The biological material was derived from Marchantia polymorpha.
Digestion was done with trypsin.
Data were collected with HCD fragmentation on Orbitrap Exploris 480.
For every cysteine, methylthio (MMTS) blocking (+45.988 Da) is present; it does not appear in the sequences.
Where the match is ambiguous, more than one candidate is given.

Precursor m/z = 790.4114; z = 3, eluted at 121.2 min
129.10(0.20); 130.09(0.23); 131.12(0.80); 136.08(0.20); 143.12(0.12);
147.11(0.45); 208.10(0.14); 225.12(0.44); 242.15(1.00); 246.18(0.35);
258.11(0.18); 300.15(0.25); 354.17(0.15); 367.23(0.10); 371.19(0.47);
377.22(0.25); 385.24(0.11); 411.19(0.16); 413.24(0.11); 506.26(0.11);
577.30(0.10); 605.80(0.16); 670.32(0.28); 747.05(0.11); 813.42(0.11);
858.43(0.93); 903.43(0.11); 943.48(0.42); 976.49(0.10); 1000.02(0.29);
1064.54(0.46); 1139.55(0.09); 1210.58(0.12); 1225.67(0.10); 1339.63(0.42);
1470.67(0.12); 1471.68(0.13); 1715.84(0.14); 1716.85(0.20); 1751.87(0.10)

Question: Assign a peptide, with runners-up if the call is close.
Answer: LQELGIPFLRPSDYYAEMVK [99%]

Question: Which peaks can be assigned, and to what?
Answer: 129.10 (y1-H2O), 130.09 (y1-NH3), 136.08 (Y immonium), 147.11 (y1), 225.12 (b2-NH3), 242.15 (b2), 246.18 (y2), 258.11 (internal QE), 300.15 (internal ELG), 354.17 (b3-NH3), 371.19 (b3), 377.22 (y3), 413.24 (internal ELGI), 506.26 (y4), 577.30 (y5), 858.43 (y14^2), 903.43 (y7), 943.48 (y16^2), 1000.02 (y17^2), 1064.54 (y18^2), 1715.84 (y14), 1716.85 (y14 13C)

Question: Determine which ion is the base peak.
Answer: The m/z 242.15 peak is b2, meaning the first 2 residues (LQ), charge 1+.

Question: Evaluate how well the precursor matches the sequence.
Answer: The calculated m/z equals 790.4118; accordingly, the error equals -0.6 ppm.